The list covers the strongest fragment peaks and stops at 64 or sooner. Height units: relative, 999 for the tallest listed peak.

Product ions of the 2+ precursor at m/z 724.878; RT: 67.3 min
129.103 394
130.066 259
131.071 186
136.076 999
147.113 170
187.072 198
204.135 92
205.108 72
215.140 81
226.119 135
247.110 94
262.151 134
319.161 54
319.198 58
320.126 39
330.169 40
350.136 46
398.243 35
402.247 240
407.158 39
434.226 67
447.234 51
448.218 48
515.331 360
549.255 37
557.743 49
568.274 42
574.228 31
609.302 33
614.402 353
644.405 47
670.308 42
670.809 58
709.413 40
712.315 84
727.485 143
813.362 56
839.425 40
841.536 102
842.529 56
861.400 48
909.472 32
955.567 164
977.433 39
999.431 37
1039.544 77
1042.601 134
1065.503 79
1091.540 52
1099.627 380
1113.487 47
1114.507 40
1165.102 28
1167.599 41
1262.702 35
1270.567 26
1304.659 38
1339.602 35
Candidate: DAYGSNNLVLGGLR - 99%
PTMs: none
Calculated monoisotopic mass: 1447.7419 Da
Matched intensity: 50%
Bond coverage: 9 of 13
Taxon: Plasmodium falciparum
Neutral mass: 1447.741 Da
Stretches of unproven order: D1-A2, G11-R14
Peak annotations: 402.247 is y4, 515.331 is y5, 614.402 is y6, 727.485 is y7, 841.536 is y8, 955.567 is y9, 1042.601 is y10, 1099.627 is y11, 1262.702 is y12, 187.072 is b2, 350.136 is b3, 407.158 is b4, 136.076 is Y immonium

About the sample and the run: Organism of origin: Plasmodium falciparum 3D7. Recorded for this sample: strain: 3D7. Proteolysis was carried out with trypsin. The instrument in this experiment was Q Exactive HF-X; ions were fragmented by HCD.